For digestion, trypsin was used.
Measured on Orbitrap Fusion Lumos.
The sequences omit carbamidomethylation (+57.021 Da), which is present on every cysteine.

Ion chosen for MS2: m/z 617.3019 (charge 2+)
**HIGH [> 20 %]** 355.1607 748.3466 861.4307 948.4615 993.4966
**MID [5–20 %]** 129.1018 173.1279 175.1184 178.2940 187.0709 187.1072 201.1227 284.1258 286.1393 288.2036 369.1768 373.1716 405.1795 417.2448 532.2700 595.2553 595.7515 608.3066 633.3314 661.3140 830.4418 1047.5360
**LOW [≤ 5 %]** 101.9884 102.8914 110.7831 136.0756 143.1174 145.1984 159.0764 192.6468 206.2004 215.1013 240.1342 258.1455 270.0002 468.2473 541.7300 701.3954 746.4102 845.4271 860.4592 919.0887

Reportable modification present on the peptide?
No modifications to list.

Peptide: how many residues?
11 residues.

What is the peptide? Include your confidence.
1. ADVSISEDELR (very strong)

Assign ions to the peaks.
175.1184	y1+
288.2036	y2+
417.2448	y3+
532.2700	y4+
661.3140	y5+
748.3466	y6+
861.4307	y7+
948.4615	y8+
1047.5360	y9+
187.0709	b2+
286.1393	b3+
373.1716	b4+
355.1607	b4-H2O+
468.2473	b5-H2O+
159.0764	a2+
258.1455	a3+
173.1279	int(SI-CO)
187.1072	int(VS)
201.1227	int(SI)
215.1013	int(DV)

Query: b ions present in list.
b2, b3 and b4.

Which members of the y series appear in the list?
y1, y2, y3, y4, y5, y6, y7, y8 and y9.

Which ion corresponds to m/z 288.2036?
It is y2+ at m/z 288.2036: the last 2 residues (LR), charge 1+.

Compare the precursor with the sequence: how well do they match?
The computed m/z is 617.3015; the error is therefore +0.6 ppm.